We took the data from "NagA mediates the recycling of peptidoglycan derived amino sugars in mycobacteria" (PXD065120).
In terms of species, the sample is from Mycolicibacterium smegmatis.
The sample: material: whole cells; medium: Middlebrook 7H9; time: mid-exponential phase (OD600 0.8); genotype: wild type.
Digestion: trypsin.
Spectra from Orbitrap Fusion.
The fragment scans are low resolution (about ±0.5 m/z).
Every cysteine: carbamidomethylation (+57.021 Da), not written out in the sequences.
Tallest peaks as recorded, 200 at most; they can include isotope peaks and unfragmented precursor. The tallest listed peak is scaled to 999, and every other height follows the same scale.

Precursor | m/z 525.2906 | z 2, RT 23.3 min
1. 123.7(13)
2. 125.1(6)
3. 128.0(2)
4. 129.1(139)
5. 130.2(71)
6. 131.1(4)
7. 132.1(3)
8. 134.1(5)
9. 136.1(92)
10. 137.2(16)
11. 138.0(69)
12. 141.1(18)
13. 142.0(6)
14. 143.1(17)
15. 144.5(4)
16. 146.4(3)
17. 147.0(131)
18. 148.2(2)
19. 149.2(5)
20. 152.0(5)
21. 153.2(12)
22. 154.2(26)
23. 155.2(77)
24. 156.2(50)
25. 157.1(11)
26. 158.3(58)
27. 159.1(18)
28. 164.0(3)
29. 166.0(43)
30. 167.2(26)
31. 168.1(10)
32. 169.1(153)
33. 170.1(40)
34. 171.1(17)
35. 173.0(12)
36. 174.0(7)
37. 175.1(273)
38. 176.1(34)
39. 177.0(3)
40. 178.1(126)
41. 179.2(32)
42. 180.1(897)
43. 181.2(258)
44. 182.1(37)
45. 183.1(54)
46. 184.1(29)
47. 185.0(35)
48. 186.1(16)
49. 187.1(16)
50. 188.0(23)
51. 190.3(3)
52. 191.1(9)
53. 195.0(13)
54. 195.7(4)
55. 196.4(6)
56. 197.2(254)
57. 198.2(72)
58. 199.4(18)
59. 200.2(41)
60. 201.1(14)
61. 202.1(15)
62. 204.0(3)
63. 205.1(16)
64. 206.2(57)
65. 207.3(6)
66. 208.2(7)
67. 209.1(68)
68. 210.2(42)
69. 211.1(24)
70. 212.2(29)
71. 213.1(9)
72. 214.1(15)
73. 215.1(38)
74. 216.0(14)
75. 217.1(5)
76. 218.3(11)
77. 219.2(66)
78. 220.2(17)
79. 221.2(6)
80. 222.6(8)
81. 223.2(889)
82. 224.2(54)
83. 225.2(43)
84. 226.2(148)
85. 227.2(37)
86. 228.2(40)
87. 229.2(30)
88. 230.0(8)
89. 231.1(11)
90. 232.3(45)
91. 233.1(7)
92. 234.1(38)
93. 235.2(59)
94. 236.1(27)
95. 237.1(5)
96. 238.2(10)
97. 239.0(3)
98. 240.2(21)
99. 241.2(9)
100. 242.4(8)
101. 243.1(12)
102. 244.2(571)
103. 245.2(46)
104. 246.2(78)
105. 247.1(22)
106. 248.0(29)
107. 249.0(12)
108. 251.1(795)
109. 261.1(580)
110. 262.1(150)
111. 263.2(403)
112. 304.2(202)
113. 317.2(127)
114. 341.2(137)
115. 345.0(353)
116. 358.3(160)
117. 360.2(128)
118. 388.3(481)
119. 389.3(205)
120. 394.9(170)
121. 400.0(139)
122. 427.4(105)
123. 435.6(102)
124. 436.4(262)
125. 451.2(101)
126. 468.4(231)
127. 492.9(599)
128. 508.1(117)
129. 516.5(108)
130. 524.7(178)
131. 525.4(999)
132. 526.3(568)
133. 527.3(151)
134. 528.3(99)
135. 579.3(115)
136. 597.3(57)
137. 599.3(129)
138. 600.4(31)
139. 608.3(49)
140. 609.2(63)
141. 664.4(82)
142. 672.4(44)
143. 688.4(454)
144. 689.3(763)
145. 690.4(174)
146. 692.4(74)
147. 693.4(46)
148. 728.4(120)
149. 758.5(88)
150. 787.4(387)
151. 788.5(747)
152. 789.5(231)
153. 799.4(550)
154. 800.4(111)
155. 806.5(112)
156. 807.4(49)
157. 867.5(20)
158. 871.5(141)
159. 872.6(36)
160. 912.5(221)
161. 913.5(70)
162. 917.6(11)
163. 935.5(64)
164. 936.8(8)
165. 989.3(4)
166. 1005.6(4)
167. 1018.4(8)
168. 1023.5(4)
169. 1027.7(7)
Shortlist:
1. HLAEAGLNPK	99%
Modified residues: none
Formula: C46H76N14O14
Calculated mass: 1048.5665 Da
Precursor error: +0.1 ppm
Share of listed intensity explained: 31%
Precursor neutral mass: 1048.567 Da
Residues whose order the peaks leave open: A5-G6
Fragment ions:
- y_1-H2O+, 129.1
- y_1+, 147.0
- a_2+, 223.2
- y_2-H2O+, 226.2
- y_2+, 244.2
- b_2+, 251.1
- b_3-H2O+, 304.2
- y_3-NH3+, 341.2
- y_3+, 358.3
- b_4+, 451.2
- p-H2O++, 516.5
- b_6+, 579.3
- y_6+, 599.3
- y_6+ iso1, 600.4
- b_7+, 692.4
- y_7+, 728.4
- b_8-H2O+, 788.5
- b_8-H2O+ iso1, 789.5
- y_8+, 799.4
- y_8+ iso1, 800.4
- b_8+, 806.5
- b_8+ iso1, 807.4
- y_9+, 912.5
- y_9+ iso1, 913.5